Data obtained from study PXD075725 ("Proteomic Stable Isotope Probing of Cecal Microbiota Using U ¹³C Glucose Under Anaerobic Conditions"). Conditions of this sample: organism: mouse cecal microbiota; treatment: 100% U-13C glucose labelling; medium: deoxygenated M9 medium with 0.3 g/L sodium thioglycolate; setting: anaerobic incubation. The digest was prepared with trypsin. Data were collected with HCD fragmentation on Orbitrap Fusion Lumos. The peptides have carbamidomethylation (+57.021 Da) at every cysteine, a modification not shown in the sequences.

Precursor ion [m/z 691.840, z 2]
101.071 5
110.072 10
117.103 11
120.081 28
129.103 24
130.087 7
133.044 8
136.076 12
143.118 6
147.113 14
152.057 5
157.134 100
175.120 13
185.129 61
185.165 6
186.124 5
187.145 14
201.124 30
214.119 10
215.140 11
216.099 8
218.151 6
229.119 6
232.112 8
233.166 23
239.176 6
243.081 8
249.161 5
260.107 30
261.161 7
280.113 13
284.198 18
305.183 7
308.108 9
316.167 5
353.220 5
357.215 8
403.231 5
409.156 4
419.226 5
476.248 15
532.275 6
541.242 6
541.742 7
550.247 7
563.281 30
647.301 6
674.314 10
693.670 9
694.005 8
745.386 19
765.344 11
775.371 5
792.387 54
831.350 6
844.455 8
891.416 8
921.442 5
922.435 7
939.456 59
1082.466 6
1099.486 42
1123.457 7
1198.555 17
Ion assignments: 147.113 [y1]; 218.151 [y2]; 305.183 [y3]; 419.226 [y4]; 476.248 [y5]; 563.281 [y6]; 792.387 [y8]; 939.456 [y9]; 1099.486 [y10]; 550.247 [y10++]; 1198.555 [y11]; 185.129 [b2]; 284.198 [b3]; 129.103 [y1-H2O]; 130.087 [y1-NH3]; 201.124 [y2-NH3]; 674.314 [y7-NH3]; 921.442 [y9-H2O]; 922.435 [y9-NH3]; 1082.466 [y10-NH3]; 541.242 [y10-H2O++]; 157.134 [a2]; 216.099 [internal QS]; 232.112 [internal VC-CO]; 260.107 [internal VC]; 280.113 [internal CF-CO]; 308.108 [internal CF]; 409.156 [internal CFT]; 101.071 [immonium Q]; 120.081 [immonium F]; 133.044 [immonium C(cam)]; 541.742 [y10-H2O++ iso1]
Candidate: AIVCFTQSGNSAK, probability 0.99
Mods: only the fixed ones
Molecular formula: C58H95N17O20S